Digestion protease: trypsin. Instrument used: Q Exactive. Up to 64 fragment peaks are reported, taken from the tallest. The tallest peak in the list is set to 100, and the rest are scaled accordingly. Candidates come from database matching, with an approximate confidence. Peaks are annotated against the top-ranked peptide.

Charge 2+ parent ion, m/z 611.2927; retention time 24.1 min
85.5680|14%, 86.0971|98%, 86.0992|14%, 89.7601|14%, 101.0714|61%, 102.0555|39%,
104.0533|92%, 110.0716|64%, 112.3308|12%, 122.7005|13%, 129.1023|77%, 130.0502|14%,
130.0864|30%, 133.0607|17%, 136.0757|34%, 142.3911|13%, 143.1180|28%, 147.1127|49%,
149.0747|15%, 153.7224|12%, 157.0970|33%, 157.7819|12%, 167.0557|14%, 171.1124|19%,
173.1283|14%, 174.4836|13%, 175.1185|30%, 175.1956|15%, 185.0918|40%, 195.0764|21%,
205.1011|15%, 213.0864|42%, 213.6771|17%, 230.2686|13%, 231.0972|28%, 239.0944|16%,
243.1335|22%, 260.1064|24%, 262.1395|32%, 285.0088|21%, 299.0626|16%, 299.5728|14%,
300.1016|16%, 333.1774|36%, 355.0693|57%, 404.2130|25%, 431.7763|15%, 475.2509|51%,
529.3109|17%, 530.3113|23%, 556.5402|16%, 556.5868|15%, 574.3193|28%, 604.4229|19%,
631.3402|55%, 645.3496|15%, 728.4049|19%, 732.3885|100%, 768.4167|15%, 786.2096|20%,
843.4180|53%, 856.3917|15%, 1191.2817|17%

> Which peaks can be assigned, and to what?
147.11 y(1), 262.14 y(2), 333.18 y(3), 404.21 y(4), 475.25 y(5), 574.32 y(6), 631.34 y(7), 732.39 y(8), 231.10 b(2), 129.10 y(1)-H2O, 130.09 y(1)-NH3, 843.42 y(9)-NH3, 213.09 b(2)-H2O, 102.06 a(1), 101.07 immonium Q, 104.05 immonium M

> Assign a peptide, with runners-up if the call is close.
ETMQTGVAAADK
How sure: 99%

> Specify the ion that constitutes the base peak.
Assignment for m/z 732.3885: y(8), i.e. the last 8 residues (TGVAAADK), charge 1+.

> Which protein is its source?
Porphobilinogen deaminase (HMBS, A0A671UJS0), residues 292 to 303.

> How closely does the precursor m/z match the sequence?
Using the theoretical m/z of 611.2926, one obtains an error of +0.1 ppm.